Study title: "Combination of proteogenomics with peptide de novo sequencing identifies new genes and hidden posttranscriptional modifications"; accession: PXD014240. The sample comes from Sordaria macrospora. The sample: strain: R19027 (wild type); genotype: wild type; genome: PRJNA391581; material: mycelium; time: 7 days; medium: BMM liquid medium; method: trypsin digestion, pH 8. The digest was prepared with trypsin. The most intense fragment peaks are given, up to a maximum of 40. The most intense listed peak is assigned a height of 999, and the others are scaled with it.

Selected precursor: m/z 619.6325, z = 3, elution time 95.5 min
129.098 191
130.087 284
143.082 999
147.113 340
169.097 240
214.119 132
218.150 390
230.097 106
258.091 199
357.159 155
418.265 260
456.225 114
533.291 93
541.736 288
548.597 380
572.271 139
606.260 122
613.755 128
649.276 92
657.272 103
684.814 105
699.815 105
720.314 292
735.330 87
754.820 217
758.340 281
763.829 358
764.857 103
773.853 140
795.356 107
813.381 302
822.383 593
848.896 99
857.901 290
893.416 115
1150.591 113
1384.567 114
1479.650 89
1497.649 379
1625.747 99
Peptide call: AAAPC(cam)VVFLDELDSIAK with a calcium ion in place of two protons (+37.947 Da); the site is not settled (prob. 90%)
Ion assignments:
- 130.087: y1-NH3+
- 143.082: b2+
- 147.113: y1+
- 169.097: int AP
- 214.119: b3+
- 218.150: y2+
- 230.097: int PC(cam)-CO
- 258.091: int PC(cam)
- 357.159: int PC(cam)V
- 418.265: y4+
- 456.225: int PC(cam)VV
- 533.291: y5+
- 572.271: y15+++
- 764.857: y13-H2O++
- 773.853: y13++
- 813.381: y14-H2O++
- 822.383: y14++
- 848.896: y15-H2O++
- 857.901: y15++
- 893.416: y16++
- 1625.747: y14-H2O+